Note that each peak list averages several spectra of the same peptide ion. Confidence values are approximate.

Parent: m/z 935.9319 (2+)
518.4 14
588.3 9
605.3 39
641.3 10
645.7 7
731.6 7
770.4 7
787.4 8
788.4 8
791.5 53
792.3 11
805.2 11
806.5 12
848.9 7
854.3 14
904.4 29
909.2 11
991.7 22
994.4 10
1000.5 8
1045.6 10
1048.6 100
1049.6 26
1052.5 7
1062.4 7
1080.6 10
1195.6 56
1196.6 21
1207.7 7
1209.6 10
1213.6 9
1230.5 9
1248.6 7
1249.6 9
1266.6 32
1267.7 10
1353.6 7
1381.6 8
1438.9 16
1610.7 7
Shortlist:
  SSGSNGDAFGSLWSSAVNK: 0.99
Mods: none
Theoretical neutral mass: 1869.8493 Da
Matched intensity: 75%
Cleavages seen: 10 of 18
From protein: ENTH domain-containing protein C794.11c (SPCC794.11c, P78813)
Species: Schizosaccharomyces pombe
Residues whose order the peaks leave open: G3-N5, D7-A8, W13-S14, S15-V17, N18-K19
Matched peaks:
518.4 14 y5
588.3 9 b7-NH3
605.3 39 b7 or y6
641.3 10 n/a
645.7 7 n/a
731.6 7 n/a
770.4 7 n/a
787.4 8 n/a
788.4 8 n/a
791.5 53 y7
792.3 11 n/a
805.2 11 b9-H2O
806.5 12 b9-NH3
848.9 7 y17²⁺
854.3 14 n/a
904.4 29 y8
909.2 11 n/a
991.7 22 y9
994.4 10 n/a
1000.5 8 n/a
1045.6 10 n/a
1048.6 100 y10
1049.6 26 y10 isotope
1052.5 7 a12
1062.4 7 b12-H2O
1080.6 10 b12
1195.6 56 y11
1196.6 21 y11 isotope
1207.7 7 n/a
1209.6 10 n/a
1213.6 9 n/a
1230.5 9 n/a
1248.6 7 n/a
1249.6 9 b13-NH3 or y12-NH3
1266.6 32 y12 or b13
1267.7 10 n/a
1353.6 7 b14
1381.6 8 y13
1438.9 16 y14
1610.7 7 b17

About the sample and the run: Sample organism: Schizosaccharomyces pombe. The peptide ions were fragmented by CID. Fragment m/z values are accurate only to about 0.5.